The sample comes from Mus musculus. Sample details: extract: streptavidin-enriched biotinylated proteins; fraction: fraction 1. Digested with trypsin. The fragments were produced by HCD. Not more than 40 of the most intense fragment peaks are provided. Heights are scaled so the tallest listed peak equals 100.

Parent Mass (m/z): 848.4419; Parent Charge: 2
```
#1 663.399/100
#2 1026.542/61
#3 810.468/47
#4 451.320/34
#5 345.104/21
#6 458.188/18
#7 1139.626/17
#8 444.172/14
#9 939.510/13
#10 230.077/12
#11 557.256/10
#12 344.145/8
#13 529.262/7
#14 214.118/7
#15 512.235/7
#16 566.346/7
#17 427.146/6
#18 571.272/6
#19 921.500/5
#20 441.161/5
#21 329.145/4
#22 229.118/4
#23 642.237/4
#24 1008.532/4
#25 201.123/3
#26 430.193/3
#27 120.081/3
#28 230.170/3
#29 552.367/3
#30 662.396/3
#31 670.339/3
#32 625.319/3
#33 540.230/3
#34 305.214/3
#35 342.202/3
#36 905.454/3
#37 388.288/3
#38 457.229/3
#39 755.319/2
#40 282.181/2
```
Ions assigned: 663.399 y3+ | 1026.542 y6+ | 810.468 y4+ | 451.320 y1+ | 345.104 internal NDD | 458.188 internal NDDL | 1139.626 y7+ | 444.172 b4+ | 939.510 y5+ | 230.077 internal ND | 557.256 b5+ | 344.145 internal DDL | 529.262 a5+ | 214.118 b2+ | 566.346 y2+ | 427.146 b4-NH3+ | 921.500 y5-H2O+ | 329.145 b3+ | 229.118 internal DL | 1008.532 y6-H2O+ | 201.123 internal IS | 120.081 F immonium | 670.339 b6+ | 540.230 b5-NH3+ | 305.214 cleaved tag | 342.202 internal DLI | 457.229 internal DDLI
Assignment: VNDDLISEFPDK(+304.21), confident
Elemental formula: C69[13C]7H119N15[15N]2O26
Theoretical neutral mass: 1694.8688 Da
Matched intensity: 90%
Backbone bonds with an ion: 10 of 11
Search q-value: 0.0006
Protein: Disks large homolog 1 (Dlg1, Q811D0)
Protein positions: 728-739
Species: Mus musculus
Observed mass: 1694.869 Da